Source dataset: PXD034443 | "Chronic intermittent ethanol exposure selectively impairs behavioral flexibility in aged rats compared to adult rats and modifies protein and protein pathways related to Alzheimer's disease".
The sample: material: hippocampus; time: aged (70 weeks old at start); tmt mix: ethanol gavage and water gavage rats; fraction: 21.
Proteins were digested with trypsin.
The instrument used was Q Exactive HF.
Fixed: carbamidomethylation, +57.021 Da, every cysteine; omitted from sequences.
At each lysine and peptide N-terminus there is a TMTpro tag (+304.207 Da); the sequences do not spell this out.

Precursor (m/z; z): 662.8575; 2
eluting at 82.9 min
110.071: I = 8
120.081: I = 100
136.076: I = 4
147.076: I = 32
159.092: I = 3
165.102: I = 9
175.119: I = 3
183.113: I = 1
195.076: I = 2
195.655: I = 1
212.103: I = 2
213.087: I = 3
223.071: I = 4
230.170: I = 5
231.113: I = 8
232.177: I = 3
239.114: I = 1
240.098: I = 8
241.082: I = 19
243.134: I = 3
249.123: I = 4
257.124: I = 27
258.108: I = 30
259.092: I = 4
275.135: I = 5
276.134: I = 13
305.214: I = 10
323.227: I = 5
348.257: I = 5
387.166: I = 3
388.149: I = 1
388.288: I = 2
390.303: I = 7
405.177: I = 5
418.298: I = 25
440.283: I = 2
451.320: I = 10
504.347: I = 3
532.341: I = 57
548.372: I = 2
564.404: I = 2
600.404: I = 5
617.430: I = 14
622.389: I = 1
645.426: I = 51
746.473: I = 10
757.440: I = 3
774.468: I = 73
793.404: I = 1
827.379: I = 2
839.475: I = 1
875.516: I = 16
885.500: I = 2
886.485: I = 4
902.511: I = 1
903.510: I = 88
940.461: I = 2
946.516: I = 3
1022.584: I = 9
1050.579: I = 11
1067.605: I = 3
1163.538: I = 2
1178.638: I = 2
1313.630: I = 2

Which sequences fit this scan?
LNLEEFQQ
Match confidence: near certain

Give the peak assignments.
120.081: immonium F, 147.076: y(1), 241.082: int EE-H2O, 243.134: int LE, 257.124: y(2)-H2O, 258.108: y(2)-NH3, 259.092: int EE, 275.135: y(2), 276.134: int FQ, 305.214: whole tag, 390.303: a(1), 405.177: y(3)-NH3, 418.298: b(1), 504.347: a(2), 532.341: b(2), 617.430: a(3), 645.426: b(3), 746.473: a(4), 757.440: b(4)-NH3, 774.468: b(4), 875.516: a(5), 885.500: b(5)-H2O, 886.485: b(5)-NH3, 903.510: b(5), 1022.584: a(6), 1050.579: b(6), 1178.638: b(7)

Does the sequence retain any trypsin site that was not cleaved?
Zero.

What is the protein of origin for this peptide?
Hippocalcin-like protein 4 (Hpcal4, P35332), residues 43 to 50 (shared; other genes: 2).